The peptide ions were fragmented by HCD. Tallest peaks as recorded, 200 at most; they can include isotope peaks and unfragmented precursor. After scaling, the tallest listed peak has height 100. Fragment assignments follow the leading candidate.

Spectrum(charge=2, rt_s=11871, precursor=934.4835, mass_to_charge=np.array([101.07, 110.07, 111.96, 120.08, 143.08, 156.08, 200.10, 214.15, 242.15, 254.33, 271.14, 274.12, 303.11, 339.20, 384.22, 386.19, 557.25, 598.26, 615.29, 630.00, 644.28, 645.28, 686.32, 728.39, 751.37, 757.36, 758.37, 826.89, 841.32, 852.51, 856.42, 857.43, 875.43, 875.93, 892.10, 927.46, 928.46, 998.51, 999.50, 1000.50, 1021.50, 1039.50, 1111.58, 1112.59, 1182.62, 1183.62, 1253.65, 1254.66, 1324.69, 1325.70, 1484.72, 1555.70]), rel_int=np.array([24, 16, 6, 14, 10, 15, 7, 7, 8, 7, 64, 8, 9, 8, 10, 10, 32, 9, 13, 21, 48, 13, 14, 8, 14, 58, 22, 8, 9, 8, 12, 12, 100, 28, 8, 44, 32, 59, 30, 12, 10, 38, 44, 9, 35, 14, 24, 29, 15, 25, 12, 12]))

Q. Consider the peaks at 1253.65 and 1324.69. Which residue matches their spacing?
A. Gap of 71.04 observed, consistent with residue mass 71.04 for alanine (A).

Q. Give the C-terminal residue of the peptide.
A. Residue: histidine (H).

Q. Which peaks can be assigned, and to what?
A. 101.07: imm Q | 110.07: imm H | 143.08: b2 | 156.08: y1 | 200.10: internal-AQ | 214.15: internal-QL-CO | 242.15: internal-QL | 271.14: b3 | 274.12: internal-LC(+57.02) | 384.22: b4 | 557.25: y4 | 598.26: b6-NH3 | 615.29: b6 | 644.28: y5 | 645.28: y5 13C | 686.32: b7 | 757.36: b8 | 758.37: b8 13C | 856.42: y7 | 857.43: y7 13C | 927.46: y8 | 928.46: y8 13C | 998.51: y9 | 999.50: y9 13C | 1000.50: y9 13C2 | 1111.58: b12 | 1182.62: y11 | 1183.62: y11 13C | 1253.65: y12 | 1254.66: y12 13C | 1324.69: y13 | 1484.72: y14

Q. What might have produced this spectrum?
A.
#1 AAQLC(+57.02)AAALAAVLSC(+57.02)LQH, 99%

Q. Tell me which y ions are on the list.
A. y1, y4, y5, y7, y8, y9, y11, y12, y13 and y14.

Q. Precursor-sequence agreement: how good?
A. The calculated value is m/z 934.4795, and the resulting error is +4.3 ppm.

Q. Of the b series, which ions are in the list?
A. b2, b3, b4, b6, b7, b8 and b12.